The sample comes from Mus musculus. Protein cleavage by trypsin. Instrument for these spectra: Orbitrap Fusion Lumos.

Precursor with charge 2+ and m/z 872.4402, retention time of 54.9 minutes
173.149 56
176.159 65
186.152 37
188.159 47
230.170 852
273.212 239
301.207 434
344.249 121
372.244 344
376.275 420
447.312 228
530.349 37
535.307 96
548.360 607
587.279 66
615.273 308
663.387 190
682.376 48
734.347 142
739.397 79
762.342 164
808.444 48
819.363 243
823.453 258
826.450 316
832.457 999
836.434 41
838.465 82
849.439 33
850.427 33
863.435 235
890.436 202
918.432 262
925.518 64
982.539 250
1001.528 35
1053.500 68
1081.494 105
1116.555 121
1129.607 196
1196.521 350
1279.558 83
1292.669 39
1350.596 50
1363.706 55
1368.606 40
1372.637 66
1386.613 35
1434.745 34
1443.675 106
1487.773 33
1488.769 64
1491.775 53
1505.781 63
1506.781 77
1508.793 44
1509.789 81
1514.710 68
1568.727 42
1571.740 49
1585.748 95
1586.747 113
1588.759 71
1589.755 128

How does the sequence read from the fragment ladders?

Precursor (2+) at m/z 872.4402: neutral mass 1742.866 Da.

y series, read from the C-terminus, starting from water plus a proton (19.018):
y1 376.275: +357.257 = K(+229.16)
y2 447.312: +71.037 = A
y3 548.360: +101.048 = T
y4 663.387: +115.027 = D
y5 826.450: +163.063 = Y
y6 925.518: +99.068 = V
y7 982.539: +57.021 = G
y8 1129.607: +147.068 = F
y9 1372.637: +243.030 = Y(+79.97)
y10 1443.675: +71.038 = A
The gap from the last y ion to the whole peptide (MH+) is 300.20, which corresponds to A with the terminal +229.16

b series, read from the N-terminus, starting from a proton (1.007):
b1 301.207: +300.200 = A with the terminal +229.16
b2 372.244: +71.037 = A
b3 615.273: +243.029 = Y(+79.97)
b4 762.342: +147.069 = F
b5 819.363: +57.021 = G
b6 918.432: +99.069 = V
b7 1081.494: +163.062 = Y
b8 1196.521: +115.027 = D
b10 1368.606: +172.085 = possibly A + T (order not shown)
MH+ minus water minus the last b ion: 357.26 = K(+229.16)

Assigned peptide (tmt)-AAY(ph)FGVYDTAK(tmt), theoretical mass 1742.869 Da.

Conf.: firm
Assigned peaks:
230.170,cleaved tag
273.212,a1
301.207,b1
344.249,a2
372.244,b2
376.275,y1
447.312,y2
530.349,y3-H2O
548.360,y3
587.279,a3
615.273,b3
663.387,y4
734.347,a4
762.342,b4
808.444,y5-H2O
819.363,b5
823.453,prec-H3PO4^2
826.450,y5
863.435,prec-H2O^2
890.436,a6
918.432,b6
925.518,y6
982.539,y7
1053.500,a7
1081.494,b7
1129.607,y8
1196.521,b8
1279.558,b9-H2O
1350.596,b10-H2O
1368.606,b10
1372.637,y9
1443.675,y10